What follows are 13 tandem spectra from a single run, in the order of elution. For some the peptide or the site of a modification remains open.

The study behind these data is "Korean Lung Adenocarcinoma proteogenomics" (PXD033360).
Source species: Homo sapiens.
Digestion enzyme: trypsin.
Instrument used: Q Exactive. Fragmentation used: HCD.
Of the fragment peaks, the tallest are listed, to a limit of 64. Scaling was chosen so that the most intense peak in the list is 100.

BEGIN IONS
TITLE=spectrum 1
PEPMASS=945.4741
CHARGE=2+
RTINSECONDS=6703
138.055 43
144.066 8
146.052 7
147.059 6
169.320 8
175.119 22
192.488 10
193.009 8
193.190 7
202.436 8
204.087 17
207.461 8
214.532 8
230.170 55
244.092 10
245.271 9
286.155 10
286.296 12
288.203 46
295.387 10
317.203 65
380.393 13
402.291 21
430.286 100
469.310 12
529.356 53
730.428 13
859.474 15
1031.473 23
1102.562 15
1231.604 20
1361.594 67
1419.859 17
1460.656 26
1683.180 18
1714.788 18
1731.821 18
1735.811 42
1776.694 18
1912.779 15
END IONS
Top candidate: (tmt)-SLVSNEGEGEQNEIR (secure)
Formula: C74[13C]4H129N22[15N]O31
Bond coverage: 9 of 14
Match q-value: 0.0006
Taxon: Homo sapiens
Observed mass: 1888.934 Da
Matched peaks: y1 175.119; y2 288.203; y9 1031.473; y12 1361.594; y13 1460.656; b1 317.203; b2 430.286; b3 529.356; b5 730.428; b6 859.474; b9 1102.562; b10 1231.604; a2 402.291; NE internal 244.092; whole tag 230.170

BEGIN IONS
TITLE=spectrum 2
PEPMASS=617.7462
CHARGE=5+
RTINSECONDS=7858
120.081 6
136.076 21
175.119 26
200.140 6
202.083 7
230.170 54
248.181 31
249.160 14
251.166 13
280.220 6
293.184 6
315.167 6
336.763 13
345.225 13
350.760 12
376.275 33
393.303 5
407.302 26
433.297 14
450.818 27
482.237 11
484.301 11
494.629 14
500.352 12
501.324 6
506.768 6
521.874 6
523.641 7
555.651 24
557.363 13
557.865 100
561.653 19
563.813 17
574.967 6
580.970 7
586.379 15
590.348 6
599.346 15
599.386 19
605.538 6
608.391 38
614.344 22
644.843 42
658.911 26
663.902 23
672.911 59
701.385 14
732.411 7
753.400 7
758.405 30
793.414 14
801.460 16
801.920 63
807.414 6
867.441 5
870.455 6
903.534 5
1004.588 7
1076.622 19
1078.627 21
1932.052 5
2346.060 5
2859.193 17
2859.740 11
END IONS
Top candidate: (tmt)-K(tmt)LISVDTEHSNIYLQNGPDRIGR selected as M+1 (secure)
Formula: C129[13C]8H225N37[15N]2O41
Bond coverage: 15 of 22
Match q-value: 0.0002
Taxon: Homo sapiens
Observed mass: 3083.695 Da (M+1 peak)
Matched peaks: y1 175.119; y3 345.225; y4 501.324; y4 2+ 251.166; y9 2+ 506.768; y11 2+ 644.843; y12 2+ 701.385; y13 2+ 758.405; y14 2+ 801.920; y15 2+ 870.455; b2 2+ 350.760; b3 2+ 407.302; b4 2+ 450.818; b5 2+ 500.352; b6 2+ 557.865; b7 2+ 608.391; b8 2+ 672.911; b9 3+ 494.629; b10 3+ 523.641; b11 3+ 561.653; b12 3+ 599.346; y4-NH3 484.301; y7-NH3 753.400; y8-NH3 867.441; y14-NH3 2+ 793.414; b7-H2O 2+ 599.386; b8-H2O 2+ 663.902; SN internal 202.083; SNI internal 315.167; immonium Y 136.076; whole tag 230.170

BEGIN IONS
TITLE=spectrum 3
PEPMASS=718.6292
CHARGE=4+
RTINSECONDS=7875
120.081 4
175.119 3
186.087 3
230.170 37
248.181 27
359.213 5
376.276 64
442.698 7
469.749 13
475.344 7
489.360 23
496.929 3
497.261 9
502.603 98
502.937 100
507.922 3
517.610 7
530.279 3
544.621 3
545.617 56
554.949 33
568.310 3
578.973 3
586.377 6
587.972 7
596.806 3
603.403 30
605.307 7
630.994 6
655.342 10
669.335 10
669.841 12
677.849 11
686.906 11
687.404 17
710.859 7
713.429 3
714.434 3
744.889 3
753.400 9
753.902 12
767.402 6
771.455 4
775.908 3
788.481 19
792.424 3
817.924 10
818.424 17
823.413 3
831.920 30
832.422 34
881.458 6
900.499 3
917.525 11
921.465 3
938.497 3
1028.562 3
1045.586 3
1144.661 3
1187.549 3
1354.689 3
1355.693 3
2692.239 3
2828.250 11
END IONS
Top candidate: (tmt)-EFRFEPSSQM(ox)IEVQEGQNLK(tmt) selected as M+1 (probable)
Formula: C120[13C]8H202N30[15N]2O40S
Bond coverage: 11 of 19
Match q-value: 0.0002
Observed mass: 2870.488 Da (M+1 peak)
Matched peaks: y1 376.276; y2 489.360; y3 603.403; y5 788.481; y6 917.525; y7 1045.586; y8 1144.661; y11 2+ 767.402; b1 359.213; b5 938.497; b5 2+ 469.749; b8 2+ 605.307; b9 2+ 669.335; y3-NH3 586.377; y4-NH3 714.434; y5-NH3 771.455; y6-NH3 900.499; y7-NH3 1028.562; b4-NH3 792.424; b5-NH3 921.465; immonium F 120.081; whole tag 230.170; b9 2+ isotope 669.841

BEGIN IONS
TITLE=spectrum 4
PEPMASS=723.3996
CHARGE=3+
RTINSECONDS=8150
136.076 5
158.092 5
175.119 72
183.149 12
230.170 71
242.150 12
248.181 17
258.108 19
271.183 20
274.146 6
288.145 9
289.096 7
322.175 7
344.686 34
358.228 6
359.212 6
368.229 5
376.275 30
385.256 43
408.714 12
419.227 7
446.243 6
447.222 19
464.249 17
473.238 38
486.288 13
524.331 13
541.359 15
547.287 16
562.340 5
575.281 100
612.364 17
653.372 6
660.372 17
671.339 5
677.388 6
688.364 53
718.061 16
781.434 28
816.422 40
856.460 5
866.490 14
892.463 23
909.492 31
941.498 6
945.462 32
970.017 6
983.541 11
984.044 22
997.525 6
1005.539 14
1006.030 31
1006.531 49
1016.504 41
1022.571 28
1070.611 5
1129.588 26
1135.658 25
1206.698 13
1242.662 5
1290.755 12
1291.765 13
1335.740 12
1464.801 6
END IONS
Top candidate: (tmt)-GC(cam)QLQEALLQQERPIR (secure)
Formula: C89[13C]4H159N28[15N]O28S
Bond coverage: 12 of 15
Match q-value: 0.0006
Taxon: Homo sapiens
Observed mass: 2167.177 Da
Matched peaks: y1 175.119; y3 385.256; y4 541.359; y4 2+ 271.183; y10 2+ 612.364; y15 2+ 941.498; b2 447.222; b3 575.281; b4 688.364; b5 816.422; b6 945.462; b7 1016.504; b8 1129.588; b9 1242.662; b13 2+ 892.463; y1-NH3 158.092; y3-NH3 368.229; y4-NH3 524.331; y5-NH3 653.372; y6-NH3 781.434; y7-NH3 909.492; y8-NH3 1022.571; y9-NH3 1135.658; y10-NH3 1206.698; y11-NH3 1335.740; b4-NH3 671.339; a2 419.227; a3 547.287; a4 660.372; QL internal 242.150; QE internal 258.108; C(cam)Q internal 289.096; whole tag 230.170

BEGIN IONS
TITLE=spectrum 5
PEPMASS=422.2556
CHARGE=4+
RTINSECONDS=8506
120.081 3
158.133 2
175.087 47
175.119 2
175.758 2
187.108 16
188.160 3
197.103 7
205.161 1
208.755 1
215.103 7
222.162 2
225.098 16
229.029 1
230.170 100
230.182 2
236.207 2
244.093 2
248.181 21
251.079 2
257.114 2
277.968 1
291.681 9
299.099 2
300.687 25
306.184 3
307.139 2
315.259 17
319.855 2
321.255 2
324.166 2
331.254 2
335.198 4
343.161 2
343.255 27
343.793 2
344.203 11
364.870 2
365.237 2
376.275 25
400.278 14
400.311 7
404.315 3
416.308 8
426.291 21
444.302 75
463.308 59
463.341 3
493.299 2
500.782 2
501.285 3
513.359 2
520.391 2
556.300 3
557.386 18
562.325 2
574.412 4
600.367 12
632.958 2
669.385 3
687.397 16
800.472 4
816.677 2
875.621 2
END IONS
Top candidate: (tmt)-ITLQDVVSHSK(tmt) selected as M+1 (secure)
Formula: C69[13C]8H131N17[15N]2O22
Bond coverage: 9 of 10
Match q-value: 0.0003
Taxon: Homo sapiens
Observed mass: 1684.993 Da (M+1 peak)
Matched peaks: y1 376.275; y2 463.308; y3 600.367; y3 2+ 300.687; y4 687.397; y4 2+ 344.203; y7 2+ 500.782; b1 343.255; b2 444.302; b3 557.386; b5 800.472; y3-H2O 2+ 291.681; y4-H2O 669.385; y4-H2O 2+ 335.198; y8-NH3 2+ 556.300; b2-H2O 426.291; a1 315.259; a2 416.308; VS internal 187.108; SH-CO internal 197.103; DV internal 215.103; SH internal 225.098; QD internal 244.093; VSH internal 324.166; QDV internal 343.161; whole tag 230.170; y7 2+ isotope 501.285

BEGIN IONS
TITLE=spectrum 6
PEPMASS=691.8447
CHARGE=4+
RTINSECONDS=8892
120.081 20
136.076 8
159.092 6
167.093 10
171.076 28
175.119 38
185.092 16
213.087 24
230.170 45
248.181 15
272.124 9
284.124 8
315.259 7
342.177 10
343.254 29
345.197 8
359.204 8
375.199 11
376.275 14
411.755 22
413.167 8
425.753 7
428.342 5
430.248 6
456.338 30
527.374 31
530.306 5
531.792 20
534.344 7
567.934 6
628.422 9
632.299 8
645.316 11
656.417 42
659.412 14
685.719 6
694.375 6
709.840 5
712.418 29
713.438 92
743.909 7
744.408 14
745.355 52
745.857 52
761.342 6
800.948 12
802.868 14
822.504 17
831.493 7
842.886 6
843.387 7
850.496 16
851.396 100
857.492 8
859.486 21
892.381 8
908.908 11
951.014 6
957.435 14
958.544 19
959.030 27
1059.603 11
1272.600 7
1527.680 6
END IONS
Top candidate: (tmt)-LLAEGHPDPDAELQRMEQEAER selected as M+1 (secure)
Formula: C113[13C]4H188N33[15N]O41S
Bond coverage: 17 of 21
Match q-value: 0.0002
Taxon: Homo sapiens
Observed mass: 2763.350 Da (M+1 peak)
Matched peaks: y1 175.119; y3 375.199; y5 632.299; y6 761.342; y7 892.381; y10 2+ 645.316; y11 2+ 709.840; y12 2+ 745.355; y13 2+ 802.868; y14 2+ 851.396; y14 3+ 567.934; y15 2+ 908.908; y16 2+ 957.435; b1 343.254; b2 456.338; b3 527.374; b4 656.417; b5 713.438; b6 850.496; b6 2+ 425.753; b8 2+ 531.792; y10-NH3 1272.600; y14-NH3 2+ 842.886; a1 315.259; a2 428.342; a4 628.422; a6 822.504; PD-CO internal 185.092; PD internal 213.087; PDA internal 284.124; PDAE internal 413.167; whole tag 230.170; y12 2+ isotope 745.857; y14-NH3 2+ isotope 843.387

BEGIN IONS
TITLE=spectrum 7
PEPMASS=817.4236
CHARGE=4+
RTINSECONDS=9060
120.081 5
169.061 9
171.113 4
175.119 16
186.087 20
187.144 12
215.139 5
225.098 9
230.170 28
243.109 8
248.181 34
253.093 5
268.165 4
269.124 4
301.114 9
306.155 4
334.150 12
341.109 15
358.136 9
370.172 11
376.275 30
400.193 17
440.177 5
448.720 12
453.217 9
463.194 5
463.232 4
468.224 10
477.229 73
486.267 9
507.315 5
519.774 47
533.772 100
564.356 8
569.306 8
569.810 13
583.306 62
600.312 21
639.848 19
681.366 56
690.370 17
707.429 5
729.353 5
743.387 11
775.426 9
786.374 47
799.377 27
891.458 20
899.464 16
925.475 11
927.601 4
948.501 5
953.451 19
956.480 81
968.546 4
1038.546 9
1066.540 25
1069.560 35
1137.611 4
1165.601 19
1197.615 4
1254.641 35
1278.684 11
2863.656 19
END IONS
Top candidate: (tmt)-S(fo)HSTEPGLVLTLGQGDVGQLGLGENVM(ox)ER (outside chance) / (tmt)-SHS(fo)TEPGLVLTLGQGDVGQLGLGENVM(ox)ER (outside chance) / (tmt)-SHST(fo)EPGLVLTLGQGDVGQLGLGENVM(ox)ER (outside chance)
The doubt is over which residue is modified.
Observed mass: 3265.665 Da
Matched peaks for the leading candidate: y1 175.119; b5 799.377; b5 2+ 400.193; b6 2+ 448.720; b7 953.451; b7 2+ 477.229; b8 1066.540; b8 2+ 533.772; b9 1165.601; b9 2+ 583.306; b10 1278.684; b10 2+ 639.848; b11 2+ 690.370; b13 2+ 775.426; b16 2+ 925.475; y4-CH4SO 486.267; y5-CH4SO 600.312; y6-CH4SO 729.353; y8-CH4SO 899.464; y9-CH4SO 956.480; y10-CH4SO 1069.560; y11-CH4SO 1197.615; y12-CH4SO 1254.641; y15-H2O 2+ 786.374; b7-H2O 2+ 468.224; b11-H2O 2+ 681.366; a8 1038.546; a9 1137.611; GL internal 171.113; GQ internal 186.087; LT-CO internal 187.144; LT internal 215.139; HS internal 225.098; GQG internal 243.109; PGL internal 268.165; QGD internal 301.114; GQGD internal 358.136; whole tag 230.170

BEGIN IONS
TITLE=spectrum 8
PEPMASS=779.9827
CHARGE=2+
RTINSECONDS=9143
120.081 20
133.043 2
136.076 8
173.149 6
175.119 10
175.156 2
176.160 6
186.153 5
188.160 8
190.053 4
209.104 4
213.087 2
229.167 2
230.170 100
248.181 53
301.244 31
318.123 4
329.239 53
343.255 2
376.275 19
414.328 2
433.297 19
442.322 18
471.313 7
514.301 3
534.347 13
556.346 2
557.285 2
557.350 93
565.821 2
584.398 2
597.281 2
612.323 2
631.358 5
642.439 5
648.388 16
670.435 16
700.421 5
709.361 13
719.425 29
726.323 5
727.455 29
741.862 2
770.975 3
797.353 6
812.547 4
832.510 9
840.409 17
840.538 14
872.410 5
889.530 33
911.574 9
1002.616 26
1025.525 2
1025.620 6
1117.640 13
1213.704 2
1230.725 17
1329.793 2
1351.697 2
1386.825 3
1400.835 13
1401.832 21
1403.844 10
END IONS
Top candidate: (tmt)-VIDIGIANTGK(tmt) (secure)
Formula: C64[13C]8H125N15[15N]2O20
Bond coverage: 10 of 10
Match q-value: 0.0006
Taxon: Homo sapiens
Observed mass: 1557.951 Da
Matched peaks: y1 376.275; y2 433.297; y3 534.347; y4 648.388; y5 719.425; y6 832.510; y7 889.530; y8 1002.616; y9 1117.640; y10 1230.725; b1 329.239; b2 442.322; b3 557.350; b4 670.435; b5 727.455; b6 840.538; b7 911.574; b8 1025.620; y4-NH3 631.358; y10-NH3 1213.704; a1 301.244; a2 414.328; a4 642.439; a6 812.547; p-H2O 2+ 770.975; whole tag 230.170

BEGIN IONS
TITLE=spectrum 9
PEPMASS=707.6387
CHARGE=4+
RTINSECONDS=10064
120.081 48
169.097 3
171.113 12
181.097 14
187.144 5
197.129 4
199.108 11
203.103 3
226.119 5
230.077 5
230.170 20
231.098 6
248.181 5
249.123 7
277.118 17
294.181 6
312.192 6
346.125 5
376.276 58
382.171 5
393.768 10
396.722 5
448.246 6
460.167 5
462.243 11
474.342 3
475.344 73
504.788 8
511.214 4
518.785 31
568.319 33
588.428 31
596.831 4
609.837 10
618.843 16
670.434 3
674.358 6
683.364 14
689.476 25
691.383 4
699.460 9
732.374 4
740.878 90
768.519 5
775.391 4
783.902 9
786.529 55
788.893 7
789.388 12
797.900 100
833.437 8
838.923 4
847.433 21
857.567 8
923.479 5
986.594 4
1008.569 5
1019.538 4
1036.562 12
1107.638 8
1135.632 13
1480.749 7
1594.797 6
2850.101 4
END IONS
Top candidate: (tmt)-RFVC(cam)MLVTEDNVFEAPTIVK(tmt) selected as M+1 (secure)
Formula: C122[13C]8H210N28[15N]2O35S2
Bond coverage: 15 of 19
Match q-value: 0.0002
Taxon: Homo sapiens
Observed mass: 2826.526 Da (M+1 peak)
Matched peaks: y1 376.276; y2 475.344; y3 588.428; y4 689.476; y5 786.529; y5 2+ 393.768; y6 857.567; b4 2+ 396.722; b5 923.479; b5 2+ 462.243; b6 1036.562; b6 2+ 518.785; b7 1135.632; b7 2+ 568.319; b8 2+ 618.843; b9 2+ 683.364; b10 1480.749; b10 2+ 740.878; b11 1594.797; b11 2+ 797.900; b12 2+ 847.433; y5-H2O 768.519; b6-NH3 1019.538; b8-H2O 2+ 609.837; b9-H2O 2+ 674.358; b11-H2O 2+ 788.893; b11-NH3 2+ 789.388; b12-NH3 2+ 838.923; a6 1008.569; a7 1107.638; AP internal 169.097; PT-CO internal 171.113; PT-H2O internal 181.097; PT internal 199.108; TE-CO internal 203.103; DN internal 230.077; TE internal 231.098; FE-CO internal 249.123; FE internal 277.118; PTI-H2O internal 294.181; PTI internal 312.192; TED internal 346.125; TEDN internal 460.167; immonium F 120.081; whole tag 230.170

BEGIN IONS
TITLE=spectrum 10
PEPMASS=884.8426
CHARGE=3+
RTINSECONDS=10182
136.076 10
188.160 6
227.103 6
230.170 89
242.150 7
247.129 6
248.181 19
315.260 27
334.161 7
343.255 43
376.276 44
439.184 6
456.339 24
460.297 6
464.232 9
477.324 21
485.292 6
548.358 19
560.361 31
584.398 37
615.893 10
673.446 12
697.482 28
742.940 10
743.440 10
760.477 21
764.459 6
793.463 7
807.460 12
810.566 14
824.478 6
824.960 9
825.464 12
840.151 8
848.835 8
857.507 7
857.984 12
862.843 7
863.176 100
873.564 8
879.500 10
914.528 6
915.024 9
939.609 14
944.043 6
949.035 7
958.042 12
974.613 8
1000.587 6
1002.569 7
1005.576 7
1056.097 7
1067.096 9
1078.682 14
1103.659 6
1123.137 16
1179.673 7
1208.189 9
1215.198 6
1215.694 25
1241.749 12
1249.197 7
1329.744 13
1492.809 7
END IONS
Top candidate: (tmt)-LLQIIERYPEETLSLM(ox)TK(tmt) selected as M+1 (secure)
Formula: C114[13C]8H205N25[15N]2O35S
Bond coverage: 14 of 17
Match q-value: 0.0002
Taxon: Homo sapiens
Observed mass: 2651.506 Da (M+1 peak)
Matched peaks: y1 376.276; y2 477.324; y5 824.478; b1 343.255; b2 456.339; b3 584.398; b4 697.482; b5 810.566; b6 939.609; b7 2+ 548.358; b10 2+ 742.940; b11 2+ 807.460; b12 2+ 857.984; b13 2+ 914.528; b14 2+ 958.042; y2-NH3 460.297; y3-CH4SO 560.361; y4-CH4SO 673.446; y5-CH4SO 760.477; y6-CH4SO 873.564; y7-CH4SO 974.613; y8-CH4SO 1103.659; y10-CH4SO 1329.744; y11-CH4SO 1492.809; b7-NH3 1078.682; b8-NH3 1241.749; b14-H2O 2+ 949.035; b15-H2O 2+ 1005.576; a1 315.260; p-CH4SO 3+ 863.176; PE internal 227.103; LQ internal 242.150; immonium Y 136.076; whole tag 230.170; b10 2+ isotope 743.440; b13 2+ isotope 915.024

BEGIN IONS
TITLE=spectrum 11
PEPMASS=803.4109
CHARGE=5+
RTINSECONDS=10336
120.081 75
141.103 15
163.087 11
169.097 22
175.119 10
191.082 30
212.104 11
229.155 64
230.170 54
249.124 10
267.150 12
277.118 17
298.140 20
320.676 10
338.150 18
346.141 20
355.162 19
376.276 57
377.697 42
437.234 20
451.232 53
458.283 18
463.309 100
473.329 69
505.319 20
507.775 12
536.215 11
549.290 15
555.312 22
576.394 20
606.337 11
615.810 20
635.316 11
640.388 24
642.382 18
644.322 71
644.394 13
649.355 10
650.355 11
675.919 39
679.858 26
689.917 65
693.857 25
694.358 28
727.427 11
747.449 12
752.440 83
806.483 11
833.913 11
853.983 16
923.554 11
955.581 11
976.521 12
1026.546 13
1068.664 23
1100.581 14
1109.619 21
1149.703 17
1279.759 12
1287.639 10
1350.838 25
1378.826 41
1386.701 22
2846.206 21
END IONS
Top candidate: (tmt)-C(cam)LHNFLTDGVPAEGAFTEDFQGLRAEVETISK(tmt) selected as M+3 (favoured) / (tmt)-C(cam)LHNFLTDGVPAEGAFTEDFQ(deam)GLRAEVETISK(tmt) selected as M+2 (outside chance)
Deamidation and a 13C precursor both add about 1 Da.
Taxon: Homo sapiens
Observed mass: 4012.018 Da (M+3 peak)
Matched peaks for the leading candidate: y1 376.276; y2 463.309; y3 576.394; y5 806.483; y13 2+ 853.983; y16 2+ 1026.546; b3 2+ 320.676; b4 2+ 377.697; b5 2+ 451.232; b6 2+ 507.775; b8 2+ 615.810; b9 1287.639; b9 2+ 644.322; b10 1386.701; b10 2+ 693.857; b7-H2O 2+ 549.290; b9-H2O 2+ 635.316; b13-NH3 2+ 833.913; PAE internal 298.140; PAEG internal 355.162; immonium F 120.081; whole tag 230.170; b10 2+ isotope 694.358

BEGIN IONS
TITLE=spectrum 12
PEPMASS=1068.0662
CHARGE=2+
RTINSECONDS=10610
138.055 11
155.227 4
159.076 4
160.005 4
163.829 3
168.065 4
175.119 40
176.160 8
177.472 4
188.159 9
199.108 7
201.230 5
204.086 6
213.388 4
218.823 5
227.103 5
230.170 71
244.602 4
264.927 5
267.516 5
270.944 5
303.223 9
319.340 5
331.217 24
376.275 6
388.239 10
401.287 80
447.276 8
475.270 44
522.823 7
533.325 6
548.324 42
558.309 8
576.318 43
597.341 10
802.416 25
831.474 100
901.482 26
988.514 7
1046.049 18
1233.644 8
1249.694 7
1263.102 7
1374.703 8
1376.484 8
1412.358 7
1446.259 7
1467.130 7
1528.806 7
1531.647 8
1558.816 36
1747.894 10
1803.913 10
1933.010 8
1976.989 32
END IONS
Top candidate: (tmt)-TGSTPEVSTVDAMLDLIR selected as M+1 (secure)
Formula: C88[13C]4H157N22[15N]O32S
Bond coverage: 11 of 17
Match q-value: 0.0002
Taxon: Homo sapiens
Observed mass: 2134.118 Da (M+1 peak)
Matched peaks: y1 175.119; y3 401.287; y7 831.474; y11 1233.644; y14 1558.816; y17 1803.913; b1 331.217; b2 388.239; b3 475.270; b4 576.318; b6 802.416; b7 901.482; b8 988.514; b12 1374.703; b4-H2O 558.309; a1 303.223; a3 447.276; a4 548.324; TP internal 199.108; PE internal 227.103; whole tag 230.170

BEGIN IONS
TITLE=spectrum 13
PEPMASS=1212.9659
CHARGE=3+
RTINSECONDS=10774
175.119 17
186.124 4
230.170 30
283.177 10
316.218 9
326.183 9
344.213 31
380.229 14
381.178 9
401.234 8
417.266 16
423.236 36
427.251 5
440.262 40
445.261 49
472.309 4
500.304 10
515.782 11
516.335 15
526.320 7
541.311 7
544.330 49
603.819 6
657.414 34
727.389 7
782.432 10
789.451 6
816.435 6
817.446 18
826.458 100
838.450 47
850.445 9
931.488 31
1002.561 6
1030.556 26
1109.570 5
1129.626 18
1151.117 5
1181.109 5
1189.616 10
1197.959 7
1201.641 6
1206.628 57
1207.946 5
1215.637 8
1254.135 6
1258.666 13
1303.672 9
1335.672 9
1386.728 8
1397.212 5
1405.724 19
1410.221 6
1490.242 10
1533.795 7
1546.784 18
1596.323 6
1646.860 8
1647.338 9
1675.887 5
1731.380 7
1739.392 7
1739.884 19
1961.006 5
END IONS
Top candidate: (tmt)-NTVLC(cam)NVVEQFLQADLAREPPADVWTPPAR selected as M+1 (secure)
Formula: C159[13C]4H256N43[15N]O48S
Bond coverage: 21 of 29
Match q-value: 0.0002
Taxon: Homo sapiens
Observed mass: 3635.876 Da (M+1 peak)
Matched peaks: y1 175.119; y4 440.262; y5 541.311; y6 727.389; y7 826.458; y10 1109.570; y11 1206.628; y11 2+ 603.819; y12 1335.672; y15 1675.887; y15 2+ 838.450; y21 2+ 1189.616; y22 2+ 1254.135; y23 2+ 1303.672; y25 2+ 1410.221; y26 2+ 1490.242; y27 2+ 1546.784; y28 2+ 1596.323; b1 344.213; b2 445.261; b3 544.330; b4 657.414; b5 817.446; b6 931.488; b7 1030.556; b8 1129.626; b9 1258.666; b10 1386.728; b11 1533.795; b15 1961.006; b18 2+ 1151.117; b19 2+ 1215.637; b23 2+ 1405.724; b27 2+ 1647.338; b29 2+ 1731.380; y3-NH3 326.183; y4-NH3 423.236; y21-NH3 2+ 1181.109; b2-H2O 427.251; b3-H2O 526.320; b23-NH3 2+ 1397.212; a1 316.218; a2 417.266; a3 516.335; a5 789.451; a7 1002.561; PPAD internal 381.178; whole tag 230.170